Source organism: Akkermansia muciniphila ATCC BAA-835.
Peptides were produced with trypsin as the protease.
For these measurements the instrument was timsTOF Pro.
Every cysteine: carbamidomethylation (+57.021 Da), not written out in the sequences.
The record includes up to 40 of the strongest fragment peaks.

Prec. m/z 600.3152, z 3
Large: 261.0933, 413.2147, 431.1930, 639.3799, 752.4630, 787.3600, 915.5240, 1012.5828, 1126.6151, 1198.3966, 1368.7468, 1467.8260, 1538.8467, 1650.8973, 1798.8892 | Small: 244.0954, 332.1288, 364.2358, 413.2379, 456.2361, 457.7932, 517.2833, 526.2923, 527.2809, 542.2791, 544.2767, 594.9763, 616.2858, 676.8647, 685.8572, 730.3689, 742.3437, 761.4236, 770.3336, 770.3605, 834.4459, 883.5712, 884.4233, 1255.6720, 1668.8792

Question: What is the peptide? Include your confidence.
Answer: MEAVLENPYILIHEK
Est. probability: 0.99
Other possibilities: -

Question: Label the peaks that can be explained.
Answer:
y3	413.2147
y4	526.2923
y5	639.3799
y6	752.4630
y7	915.5240
y8	1012.5828
y9	1126.6151
y10	1255.6720
y11	1368.7468
y12	1467.8260
y13	1538.8467
y14++	834.4459
b2	261.0933
b3	332.1288
b4	431.1930
b5	544.2767
b7	787.3600
b8	884.4233
y13-NH3++	761.4236
y14-NH3	1650.8973
b7-NH3	770.3336
LIH internal	364.2358
EAVL internal	413.2379

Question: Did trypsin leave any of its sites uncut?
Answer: No.

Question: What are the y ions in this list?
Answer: y3, y4, y5, y6, y7, y8, y9, y10, y11, y12, y13 and y14.

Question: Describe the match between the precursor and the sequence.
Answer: Theory gives m/z 600.3184; the error is then -5.4 ppm.

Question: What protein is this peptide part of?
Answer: Chaperonin GroEL (groEL, B2UKV8), residues 210 to 224.